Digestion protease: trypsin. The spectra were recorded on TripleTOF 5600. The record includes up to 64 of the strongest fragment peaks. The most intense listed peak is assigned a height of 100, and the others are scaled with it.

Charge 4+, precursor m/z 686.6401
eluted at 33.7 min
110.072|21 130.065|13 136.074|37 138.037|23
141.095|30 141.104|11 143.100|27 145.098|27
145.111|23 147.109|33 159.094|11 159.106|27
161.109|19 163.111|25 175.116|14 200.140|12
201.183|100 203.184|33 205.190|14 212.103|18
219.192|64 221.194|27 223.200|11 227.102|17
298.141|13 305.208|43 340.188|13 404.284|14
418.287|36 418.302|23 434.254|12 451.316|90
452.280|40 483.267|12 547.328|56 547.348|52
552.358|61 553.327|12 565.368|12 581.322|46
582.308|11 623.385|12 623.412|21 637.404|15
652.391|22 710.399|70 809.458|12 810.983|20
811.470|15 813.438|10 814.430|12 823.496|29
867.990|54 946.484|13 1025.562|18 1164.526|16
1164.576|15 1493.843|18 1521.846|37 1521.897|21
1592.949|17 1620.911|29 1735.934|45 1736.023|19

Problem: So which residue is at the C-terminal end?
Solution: Lysine (K).

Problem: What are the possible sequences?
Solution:
- (+304.21)-LEYLVSSRPTAVNLSDAATK(+304.21) (prob. 99%)

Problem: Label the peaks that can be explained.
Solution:
451.316	y1
552.358	y2
623.412	y3
809.458	y5
418.302	b1
547.348	b2
710.399	b3
823.496	b4
1521.846	b11
1620.911	b12
867.990	b13^2
1025.562	b16^2
136.074	Y immonium